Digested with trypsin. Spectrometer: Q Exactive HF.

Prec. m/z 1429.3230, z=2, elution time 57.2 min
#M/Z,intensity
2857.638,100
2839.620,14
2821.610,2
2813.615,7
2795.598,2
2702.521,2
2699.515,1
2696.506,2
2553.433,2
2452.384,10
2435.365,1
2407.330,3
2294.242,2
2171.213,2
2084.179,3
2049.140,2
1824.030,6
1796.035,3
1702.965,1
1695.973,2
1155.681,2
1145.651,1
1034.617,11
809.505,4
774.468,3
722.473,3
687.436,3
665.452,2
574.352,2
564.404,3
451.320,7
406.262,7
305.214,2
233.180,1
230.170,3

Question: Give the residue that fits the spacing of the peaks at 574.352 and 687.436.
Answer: Measured gap 113.084 versus residue mass 113.084: a match to leucine or isoleucine (L/I).

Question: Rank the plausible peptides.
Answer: (tmtpro)-TPALSPQRPLTTQQPQSGTLK(tmtpro) (99%)

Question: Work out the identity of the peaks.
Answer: whole tag = 305.214; b1 = 406.262; y1 = 451.320; y2 = 564.404; b3 = 574.352; y3 = 665.452; b4 = 687.436; y4 = 722.473; b5 = 774.468; y5 = 809.505; y7 = 1034.617; y8-NH3 = 1145.651; b8 = 1155.681; b13 = 1695.973; y13 = 1702.965; a14 = 1796.035; b14 = 1824.030; b16 = 2049.140; y16 = 2084.179; y17 = 2171.213; b19 = 2294.242; b20 = 2407.330; y20-NH3 = 2435.365; y20 = 2452.384; precursor = 2857.638